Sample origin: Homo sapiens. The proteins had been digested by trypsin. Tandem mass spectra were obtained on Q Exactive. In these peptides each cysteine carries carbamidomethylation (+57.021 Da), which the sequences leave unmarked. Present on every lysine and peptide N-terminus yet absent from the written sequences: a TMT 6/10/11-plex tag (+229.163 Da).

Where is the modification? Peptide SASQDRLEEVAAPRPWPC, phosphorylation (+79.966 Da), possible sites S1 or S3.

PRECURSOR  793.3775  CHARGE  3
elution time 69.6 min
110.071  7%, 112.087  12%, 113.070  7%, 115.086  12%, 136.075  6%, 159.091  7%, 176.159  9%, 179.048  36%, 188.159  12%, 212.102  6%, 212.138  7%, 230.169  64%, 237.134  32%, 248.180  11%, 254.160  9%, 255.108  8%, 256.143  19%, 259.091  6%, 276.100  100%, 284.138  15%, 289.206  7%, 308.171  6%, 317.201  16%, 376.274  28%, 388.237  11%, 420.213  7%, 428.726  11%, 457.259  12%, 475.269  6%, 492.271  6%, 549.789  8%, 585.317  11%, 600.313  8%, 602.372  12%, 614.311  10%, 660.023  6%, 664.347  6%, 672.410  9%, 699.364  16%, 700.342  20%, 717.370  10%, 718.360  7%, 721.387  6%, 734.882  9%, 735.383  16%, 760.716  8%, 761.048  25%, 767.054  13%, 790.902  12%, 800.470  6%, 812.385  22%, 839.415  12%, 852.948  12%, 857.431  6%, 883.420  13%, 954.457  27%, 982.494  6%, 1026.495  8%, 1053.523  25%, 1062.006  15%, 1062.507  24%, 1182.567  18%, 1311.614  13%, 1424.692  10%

The assignment to S3 agrees with b1 at 317.201 and b2 at 388.237, while the assignment to S1 does not. The modification sits at S3, so the peptide is SAS(+79.97)QDRLEEVAAPRPWPC.

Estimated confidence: very high, 99%
Fragment ions: 276.100 -> y2; 230.169 -> intact tag; 179.048 -> y1; 954.457 -> y8; 1053.523 -> y9; 812.385 -> y6; 700.342 -> b5-H3PO4; 256.143 -> internal PW-CO; 1182.567 -> y10; 699.364 -> b11-H3PO4++; 317.201 -> b1; 735.383 -> b12-H3PO4++ isotope; 284.138 -> internal PW; 1311.614 -> y11; 883.420 -> y7; 457.259 -> b3-H3PO4; 112.087 -> imm. R-NH3; 839.415 -> y14-H2O++; 790.902 -> y13++; 585.317 -> b4-H3PO4; 388.237 -> b2; 428.726 -> b6-H3PO4++; 1424.692 -> y12; 614.311 -> b9-H3PO4++; 734.882 -> b12-H3PO4++; 254.160 -> internal PR; 760.716 -> precursor-H3PO4+++; 549.789 -> b8-H3PO4++; 159.091 -> imm. W; 289.206 -> a1; 259.091 -> internal EE